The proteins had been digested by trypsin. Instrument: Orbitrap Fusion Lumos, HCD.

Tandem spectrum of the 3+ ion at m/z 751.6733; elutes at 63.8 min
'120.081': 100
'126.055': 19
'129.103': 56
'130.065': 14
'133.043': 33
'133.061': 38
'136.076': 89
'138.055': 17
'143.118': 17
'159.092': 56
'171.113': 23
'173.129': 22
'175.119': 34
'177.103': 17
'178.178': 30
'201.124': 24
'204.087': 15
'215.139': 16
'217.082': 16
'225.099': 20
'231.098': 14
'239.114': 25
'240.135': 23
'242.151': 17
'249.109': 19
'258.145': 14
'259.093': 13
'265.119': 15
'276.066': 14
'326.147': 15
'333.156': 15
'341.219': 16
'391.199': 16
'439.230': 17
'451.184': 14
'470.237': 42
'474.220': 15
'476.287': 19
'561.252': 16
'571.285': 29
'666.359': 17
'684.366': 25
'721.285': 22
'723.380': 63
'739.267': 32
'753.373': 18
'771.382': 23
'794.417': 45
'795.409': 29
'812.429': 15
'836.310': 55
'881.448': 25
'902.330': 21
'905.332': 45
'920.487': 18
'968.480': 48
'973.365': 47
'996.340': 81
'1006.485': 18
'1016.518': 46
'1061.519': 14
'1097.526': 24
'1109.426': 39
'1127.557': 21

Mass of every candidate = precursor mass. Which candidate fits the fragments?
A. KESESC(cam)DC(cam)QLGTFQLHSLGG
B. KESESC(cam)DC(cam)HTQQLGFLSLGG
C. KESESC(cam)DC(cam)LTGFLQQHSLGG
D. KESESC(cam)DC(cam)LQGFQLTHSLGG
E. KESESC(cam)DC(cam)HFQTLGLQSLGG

Candidate D: KESESC(cam)DC(cam)LQGFQLTHSLGG. How many b and y ions does each candidate match? 9 for A, 7 for B, 9 for C, 13 for D and 7 for E.

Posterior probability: 99%
Explained peaks: 120.081 = imm(F), 133.043 = imm(C(cam)), 133.061 = y2, 240.135 = b2-H2O, 258.145 = b2, 326.147 = internal THS, 333.156 = internal QGF, 439.230 = internal LTHS, 470.237 = y5, 474.220 = b4, 561.252 = b5, 571.285 = y6, 666.359 = y7-H2O, 684.366 = y7, 721.285 = b6, 794.417 = y8-H2O, 812.429 = y8, 836.310 = b7, 996.340 = b8, 1016.518 = y10, 1109.426 = b9, 1127.557 = y11-NH3